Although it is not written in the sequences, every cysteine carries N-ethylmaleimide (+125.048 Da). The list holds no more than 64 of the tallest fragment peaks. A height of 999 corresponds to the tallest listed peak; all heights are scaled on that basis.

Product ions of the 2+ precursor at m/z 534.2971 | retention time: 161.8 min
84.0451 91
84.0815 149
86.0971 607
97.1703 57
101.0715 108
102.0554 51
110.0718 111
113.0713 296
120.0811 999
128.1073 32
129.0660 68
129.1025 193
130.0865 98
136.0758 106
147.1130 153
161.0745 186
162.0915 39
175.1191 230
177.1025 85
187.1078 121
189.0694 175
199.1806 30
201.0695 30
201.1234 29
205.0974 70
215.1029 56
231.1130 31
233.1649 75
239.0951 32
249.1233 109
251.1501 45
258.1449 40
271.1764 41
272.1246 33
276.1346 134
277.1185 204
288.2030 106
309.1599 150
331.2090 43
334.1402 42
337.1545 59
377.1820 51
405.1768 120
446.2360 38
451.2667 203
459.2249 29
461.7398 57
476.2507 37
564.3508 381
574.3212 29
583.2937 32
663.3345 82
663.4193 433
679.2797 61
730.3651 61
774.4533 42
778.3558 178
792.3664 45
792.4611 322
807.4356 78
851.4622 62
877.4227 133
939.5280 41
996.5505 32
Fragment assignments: 175.1191 y(1) +R, 288.2030 y(2) +L, 451.2667 y(3) +Y, 564.3508 y(4) +L, 663.4193 y(5) +V, 792.4611 y(6) +E, 939.5280 y(7) +F, 996.5505 y(8) +G, 129.0660 b(2) +AG, 276.1346 b(3) +F, 405.1768 b(4) +E, 271.1764 y(2)-NH3, 774.4533 y(6)-H2O, 101.0715 a(2), 377.1820 a(4), 177.1025 internal GF-CO, 205.0974 internal GF, 249.1233 internal FE-CO, 277.1185 internal FE, 334.1402 internal GFE, 84.0451 imm. E-H2O, 86.0971 imm. L/I, 102.0554 imm. E, 120.0811 imm. F, 136.0758 imm. Y
Sequence: AGFEVLYLR
ID confidence: near certain, 99%
Modified residues: none
Chemical formula: C51H78N12O13
Monoisotopic mass: 1066.5811 Da
Share of listed intensity explained: 59%
Residues whose order the peaks leave open: none

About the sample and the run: The sample derives from Drosophila melanogaster. Sample conditions: strain: S2R+; material: cells; genotype: control knockdown (lacZ dsRNA). Peptides were generated by digestion with trypsin. MS instrument: Q Exactive Plus | fragmentation: HCD.